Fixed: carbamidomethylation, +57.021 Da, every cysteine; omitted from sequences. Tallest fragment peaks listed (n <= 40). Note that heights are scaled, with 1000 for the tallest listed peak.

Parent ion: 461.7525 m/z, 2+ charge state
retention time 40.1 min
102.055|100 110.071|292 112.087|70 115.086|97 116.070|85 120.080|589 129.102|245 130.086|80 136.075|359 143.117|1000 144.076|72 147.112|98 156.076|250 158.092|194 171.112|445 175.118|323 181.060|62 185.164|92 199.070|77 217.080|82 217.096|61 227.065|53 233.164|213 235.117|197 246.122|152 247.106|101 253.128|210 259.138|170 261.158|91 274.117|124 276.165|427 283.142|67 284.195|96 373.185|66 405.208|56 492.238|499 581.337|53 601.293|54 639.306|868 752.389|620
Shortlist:
1. AVIFSETR	0.99
Modifications: none
Backbone bonds with an ion: 6 of 7
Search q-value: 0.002
Precursor neutral mass: 921.490 Da
Order not shown by the fragments: A1-V2
Peak annotations: 143.117: a2; 639.306: y5; 752.389: y6; 120.080: F immonium; 492.238: y4; 171.112: b2; 276.165: y2; 175.118: y1; 233.164: int. IF-CO; 158.092: y1-NH3; 259.138: y2-NH3; 102.055: E immonium; 284.195: b3; 261.158: int. IF; 217.080: int. SE; 199.070: int. SE-H2O; 112.087: R-NH3 immonium; 405.208: y3

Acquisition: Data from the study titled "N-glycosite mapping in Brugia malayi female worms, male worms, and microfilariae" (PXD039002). Organism: Brugia malayi. Experimental condition: material: microfilariae; time: microfilariae; treatment: PNGase F deglycosylation in 18O water; extract: total tryptic peptides (no enrichment). The peptides come from proteins digested with trypsin. Data were collected with HCD fragmentation on Q Exactive.